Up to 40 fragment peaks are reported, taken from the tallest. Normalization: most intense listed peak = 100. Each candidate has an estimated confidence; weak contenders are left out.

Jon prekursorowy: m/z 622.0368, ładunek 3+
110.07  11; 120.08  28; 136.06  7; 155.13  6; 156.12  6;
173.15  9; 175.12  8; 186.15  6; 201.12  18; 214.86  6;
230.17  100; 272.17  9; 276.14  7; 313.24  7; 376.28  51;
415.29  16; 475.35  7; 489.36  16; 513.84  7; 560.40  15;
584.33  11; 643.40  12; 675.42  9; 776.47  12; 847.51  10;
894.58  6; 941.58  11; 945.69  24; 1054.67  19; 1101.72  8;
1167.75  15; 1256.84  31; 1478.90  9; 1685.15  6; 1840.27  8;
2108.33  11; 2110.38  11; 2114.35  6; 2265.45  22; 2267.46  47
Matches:
1. DLGK(tmt)FQVATDALK(tmt) 99%
Formula: C79[13C]8H144N18[15N]2O24 | Calculated mass: 1863.0871 Da | Explained intensity: 43% | Cleavages seen: 7 of 12 | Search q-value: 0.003 | Organism: Homo sapiens
Peaks accounted for:
110.07  11 [unknown]; 120.08  28 [immonium F]; 136.06  7 [unknown]; 155.13  6 [unknown]; 156.12  6 [unknown];
173.15  9 [unknown]; 175.12  8 [unknown]; 186.15  6 [unknown]; 201.12  18 [a2]; 214.86  6 [unknown];
230.17  100 [cleaved tag]; 272.17  9 [unknown]; 276.14  7 [unknown]; 313.24  7 [unknown]; 376.28  51 [y1];
415.29  16 [unknown]; 475.35  7 [unknown]; 489.36  16 [y2]; 513.84  7 [unknown]; 560.40  15 [y3];
584.33  11 [unknown]; 643.40  12 [b4]; 675.42  9 [y4]; 776.47  12 [y5]; 847.51  10 [y6];
894.58  6 [unknown]; 941.58  11 [unknown]; 945.69  24 [unknown]; 1054.67  19 [unknown]; 1101.72  8 [unknown];
1167.75  15 [unknown]; 1256.84  31 [unknown]; 1478.90  9 [unknown]; 1685.15  6 [unknown]; 1840.27  8 [unknown];
2108.33  11 [unknown]; 2110.38  11 [unknown]; 2114.35  6 [unknown]; 2265.45  22 [unknown]; 2267.46  47 [unknown]

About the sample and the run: The sample under study is from Homo sapiens. The sample: strain: iPSC line with NKX2-1 GFP and SFTPC tdTomato reporters; material: iPSC-derived alveolar epithelial type 2 cells; genotype: doxycycline-inducible KRAS G12D in AAVS1; extract: phosphopeptide enrichment; tmt mix: doxycycline vs vehicle. Proteolysis: trypsin. Data acquired on Q Exactive HF-X. Charge deconvolution was applied to those fragments whose charge was readable.